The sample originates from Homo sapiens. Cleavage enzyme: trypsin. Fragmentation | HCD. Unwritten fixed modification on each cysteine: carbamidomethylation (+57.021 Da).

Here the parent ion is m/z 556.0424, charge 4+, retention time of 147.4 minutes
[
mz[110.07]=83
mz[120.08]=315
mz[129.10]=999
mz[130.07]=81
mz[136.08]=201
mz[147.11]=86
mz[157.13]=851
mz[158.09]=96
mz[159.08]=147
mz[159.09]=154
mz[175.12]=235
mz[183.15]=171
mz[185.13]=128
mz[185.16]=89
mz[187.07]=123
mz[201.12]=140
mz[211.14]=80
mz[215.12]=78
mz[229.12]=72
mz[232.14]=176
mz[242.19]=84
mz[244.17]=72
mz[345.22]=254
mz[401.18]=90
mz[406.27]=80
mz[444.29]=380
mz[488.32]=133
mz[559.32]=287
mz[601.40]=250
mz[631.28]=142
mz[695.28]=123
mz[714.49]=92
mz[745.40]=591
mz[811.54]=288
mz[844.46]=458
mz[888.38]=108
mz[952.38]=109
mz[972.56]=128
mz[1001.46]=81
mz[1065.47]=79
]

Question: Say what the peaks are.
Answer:
157.13 → a2
745.40 → y6
844.46 → y7
444.29 → y4
120.08 → Imm-F
559.32 → y5
345.22 → y3
175.12 → y1
232.14 → y2
159.09 → Imm-W
185.13 → b2
972.56 → y8
158.09 → y1-17
401.18 → int(VWD)
242.19 → int(LK)
215.12 → y2-17

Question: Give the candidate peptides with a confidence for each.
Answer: AIFRM[Oxidation]EDEQLKVWDVIGR
Conf.: almost certain, 99%

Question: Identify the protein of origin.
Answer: Copper chaperone for superoxide dismutase (CCS, O14618), residues 179 to 196.

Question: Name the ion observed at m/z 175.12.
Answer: m/z 175.12 is assigned as y1, that is, the last residue (R), charge 1+.

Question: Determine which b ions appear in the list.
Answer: b2.